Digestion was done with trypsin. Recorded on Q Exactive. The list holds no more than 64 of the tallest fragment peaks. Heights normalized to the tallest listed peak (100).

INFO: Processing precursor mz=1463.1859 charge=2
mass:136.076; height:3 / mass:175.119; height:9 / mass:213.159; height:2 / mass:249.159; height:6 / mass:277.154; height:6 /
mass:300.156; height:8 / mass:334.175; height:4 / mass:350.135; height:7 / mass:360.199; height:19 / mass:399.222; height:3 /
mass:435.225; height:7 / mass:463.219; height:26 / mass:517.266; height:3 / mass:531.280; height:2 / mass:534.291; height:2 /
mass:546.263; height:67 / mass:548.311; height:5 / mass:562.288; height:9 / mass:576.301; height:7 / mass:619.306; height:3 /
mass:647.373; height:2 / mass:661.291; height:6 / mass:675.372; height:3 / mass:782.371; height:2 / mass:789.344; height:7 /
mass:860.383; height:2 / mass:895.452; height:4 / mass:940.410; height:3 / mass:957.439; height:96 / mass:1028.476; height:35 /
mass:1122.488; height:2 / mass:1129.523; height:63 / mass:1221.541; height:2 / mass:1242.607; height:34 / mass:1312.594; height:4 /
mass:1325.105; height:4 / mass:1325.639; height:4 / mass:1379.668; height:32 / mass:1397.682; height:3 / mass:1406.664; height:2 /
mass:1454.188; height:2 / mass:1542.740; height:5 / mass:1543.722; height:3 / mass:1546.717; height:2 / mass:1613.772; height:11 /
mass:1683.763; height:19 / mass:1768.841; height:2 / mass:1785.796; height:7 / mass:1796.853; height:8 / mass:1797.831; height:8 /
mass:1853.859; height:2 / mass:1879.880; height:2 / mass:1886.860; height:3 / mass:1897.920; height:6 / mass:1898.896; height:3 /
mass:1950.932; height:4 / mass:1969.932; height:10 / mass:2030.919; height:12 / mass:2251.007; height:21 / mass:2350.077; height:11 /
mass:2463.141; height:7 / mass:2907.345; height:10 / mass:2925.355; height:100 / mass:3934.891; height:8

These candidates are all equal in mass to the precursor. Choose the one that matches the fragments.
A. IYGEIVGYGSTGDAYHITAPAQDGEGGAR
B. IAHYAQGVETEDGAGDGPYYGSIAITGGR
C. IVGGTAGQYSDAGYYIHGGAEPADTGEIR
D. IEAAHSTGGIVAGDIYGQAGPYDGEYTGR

A; IYGEIVGYGSTGDAYHITAPAQDGEGGAR.

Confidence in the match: 0.99
Peak identities:
136.076 immonium Y
175.119 y1
213.159 int(IV)
249.159 a2
277.154 b2
300.156 int(GEI)
334.175 b3
350.135 int(YGE)
360.199 y4
399.222 int(GEIV)
435.225 a4
463.219 b4
546.263 y6
548.311 a5
576.301 b5
647.373 a6
661.291 y7
675.372 b6
789.344 y8
860.383 y9
895.452 b8
940.410 y10-NH3
957.439 y10
1028.476 y11
1129.523 y12
1242.607 y13
1312.594 b13
1325.105 y27^2
1379.668 y14
1406.664 y28^2
1454.188 prec-H2O^2
1542.740 y15
1546.717 b15
1613.772 y16
1683.763 b16
1785.796 y18
1796.853 b17
1879.880 b18-H2O
1886.860 y19
1897.920 b18
1950.932 b19-H2O
2030.919 y21
2251.007 y23
2350.077 y24
2463.141 y25
2925.355 prec